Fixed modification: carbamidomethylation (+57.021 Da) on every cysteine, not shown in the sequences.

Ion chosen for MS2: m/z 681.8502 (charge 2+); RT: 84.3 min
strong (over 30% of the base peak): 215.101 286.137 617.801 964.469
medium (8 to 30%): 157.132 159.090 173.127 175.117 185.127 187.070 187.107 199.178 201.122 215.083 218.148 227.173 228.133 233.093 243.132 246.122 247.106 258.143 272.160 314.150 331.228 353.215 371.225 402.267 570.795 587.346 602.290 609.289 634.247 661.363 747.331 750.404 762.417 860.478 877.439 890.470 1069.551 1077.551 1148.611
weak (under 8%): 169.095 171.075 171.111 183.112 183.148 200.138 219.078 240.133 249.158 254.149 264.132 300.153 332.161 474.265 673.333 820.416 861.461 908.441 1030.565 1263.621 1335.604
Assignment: VDALSDTMQAIAK
Conf.: 99%
Modified residues: none
Formula: C57H99N15O21S
Precursor mass error: -0.2 ppm
Matched intensity: 55%
Bonds covered: 10 of 12
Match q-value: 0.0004
Stretches of unproven order: M8-Q9, A12-K13
Matched peaks: {"157.132": "int. AL-CO", "185.127": "int. AL", "187.070": "int. DA", "187.107": "a2", "200.138": "y2-H2O", "201.122": "y2-NH3", "215.083": "int. TM-H2O", "215.101": "b2", "218.148": "y2", "233.093": "int. TM", "254.149": "int. ALS-H2O", "258.143": "a3", "272.160": "int. ALS", "286.137": "b3", "300.153": "int. DAL", "331.228": "y3", "402.267": "y4", "661.363": "y6", "673.333": "prec-NH3++", "762.417": "y7", "877.439": "y8", "964.469": "y9", "1077.551": "y10", "1263.621": "y12"}

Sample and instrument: The protease used was trypsin. Data were collected on Q Exactive.